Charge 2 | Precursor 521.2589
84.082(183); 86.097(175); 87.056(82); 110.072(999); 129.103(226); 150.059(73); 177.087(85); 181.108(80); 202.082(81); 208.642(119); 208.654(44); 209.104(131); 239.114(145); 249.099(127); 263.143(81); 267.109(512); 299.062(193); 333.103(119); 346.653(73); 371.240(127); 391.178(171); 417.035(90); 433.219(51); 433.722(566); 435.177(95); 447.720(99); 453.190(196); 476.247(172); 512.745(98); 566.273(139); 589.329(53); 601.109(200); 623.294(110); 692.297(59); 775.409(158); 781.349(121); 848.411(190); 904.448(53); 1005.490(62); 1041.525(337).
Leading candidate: HEWIGKNSA
ID confidence: firm, 99%
Competing matches: none
Theoretical neutral mass: 1040.5039 Da
Matched intensity: 55%
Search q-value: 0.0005
Organism: Homo sapiens
Neutral mass: 1040.503 Da
Ions assigned:
imm. K-NH3: 84.082
imm. L/I: 86.097
imm. N: 87.056
imm. H: 110.072
y2: 177.087
internal NS: 202.082
a2: 239.114
b2-H2O: 249.099
b2: 267.109
b7++: 433.219
b3-H2O: 435.177
b3: 453.190
y5: 476.247
precursor-NH3++: 512.745
b4: 566.273
y6: 589.329
b5: 623.294
y7: 775.409
b7-NH3: 848.411
y8: 904.448

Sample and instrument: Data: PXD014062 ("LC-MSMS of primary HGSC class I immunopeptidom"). Sampled organism(s): Homo sapiens. Experimental condition: material: ovarian tumor tissue; clinical group: high-grade serous ovarian carcinoma; extract: MHC class I immunoprecipitated peptides (W6/32). Digestion enzyme: none used. Run on Q Exactive HF.